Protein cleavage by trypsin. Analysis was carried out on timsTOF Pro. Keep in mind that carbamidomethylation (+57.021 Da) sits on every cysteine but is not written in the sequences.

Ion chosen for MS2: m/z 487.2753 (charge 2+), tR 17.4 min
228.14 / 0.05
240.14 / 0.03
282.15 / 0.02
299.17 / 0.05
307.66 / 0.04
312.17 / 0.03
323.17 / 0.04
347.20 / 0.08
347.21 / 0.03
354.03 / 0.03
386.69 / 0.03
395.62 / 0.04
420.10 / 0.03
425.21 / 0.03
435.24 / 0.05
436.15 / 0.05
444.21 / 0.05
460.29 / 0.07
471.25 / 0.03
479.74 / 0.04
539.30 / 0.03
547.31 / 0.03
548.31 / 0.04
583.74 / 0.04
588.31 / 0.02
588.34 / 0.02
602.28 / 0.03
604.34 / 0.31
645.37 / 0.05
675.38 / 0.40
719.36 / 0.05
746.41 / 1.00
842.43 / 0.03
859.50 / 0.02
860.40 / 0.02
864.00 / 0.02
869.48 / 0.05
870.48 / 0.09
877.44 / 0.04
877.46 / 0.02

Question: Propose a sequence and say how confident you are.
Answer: NIAAGSIATR
Reliability: 0.99
Competing matches: none found

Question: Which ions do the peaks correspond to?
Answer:
b2: 228.14
b3-NH3: 282.15
b3: 299.17
y3: 347.20
y4: 460.29
y5: 547.31
y6: 604.34
y7: 675.38
y8: 746.41
y9: 859.50

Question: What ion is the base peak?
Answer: m/z 746.41 = y8; the last 8 residues (AAGSIATR), charge 1+.

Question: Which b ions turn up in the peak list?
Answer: b2 and b3.

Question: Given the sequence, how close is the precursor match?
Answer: The calculated m/z comes out at 487.2749, for an error of +0.8 ppm.